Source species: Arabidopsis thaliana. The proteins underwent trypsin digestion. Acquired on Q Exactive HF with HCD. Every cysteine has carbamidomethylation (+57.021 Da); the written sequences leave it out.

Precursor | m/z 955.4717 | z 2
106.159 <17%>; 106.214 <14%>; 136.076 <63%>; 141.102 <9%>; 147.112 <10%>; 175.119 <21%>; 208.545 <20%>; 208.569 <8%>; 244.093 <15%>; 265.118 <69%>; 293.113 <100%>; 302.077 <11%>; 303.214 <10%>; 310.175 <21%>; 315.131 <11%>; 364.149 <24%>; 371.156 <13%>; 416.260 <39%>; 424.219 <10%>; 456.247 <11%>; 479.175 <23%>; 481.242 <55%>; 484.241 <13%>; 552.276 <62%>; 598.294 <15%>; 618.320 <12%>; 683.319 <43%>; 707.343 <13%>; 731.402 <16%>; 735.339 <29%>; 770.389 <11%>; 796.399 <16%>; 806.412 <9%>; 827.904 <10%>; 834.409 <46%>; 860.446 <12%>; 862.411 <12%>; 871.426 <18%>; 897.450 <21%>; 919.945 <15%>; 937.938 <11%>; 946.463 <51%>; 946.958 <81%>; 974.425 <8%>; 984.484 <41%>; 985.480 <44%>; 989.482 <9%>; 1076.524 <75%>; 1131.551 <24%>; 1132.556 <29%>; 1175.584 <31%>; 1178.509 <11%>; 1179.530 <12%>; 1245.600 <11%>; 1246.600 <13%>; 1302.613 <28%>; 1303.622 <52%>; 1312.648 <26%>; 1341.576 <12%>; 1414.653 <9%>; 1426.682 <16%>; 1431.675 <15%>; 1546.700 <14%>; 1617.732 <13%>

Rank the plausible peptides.
APSDLNHVSEELSDQLR
P(correct): 90%
Lower-ranked matches: none close

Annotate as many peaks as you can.
a2 141.102; y1 175.119; b4 371.156; y3 416.260; a5 456.247; b5 484.241; y5 618.320; a7 707.343; y6 731.402; b7 735.339; y13(2+) 770.389; a8 806.412; y14(2+) 827.904; b8 834.409; y7 860.446; y15-18(2+) 862.411; y15(2+) 871.426; y16(2+) 919.945; precursor-18(2+) 946.463; precursor-17(2+) 946.958; y8 989.482; y9 1076.524; y10 1175.584; b11 1179.530; y11 1312.648; y12 1426.682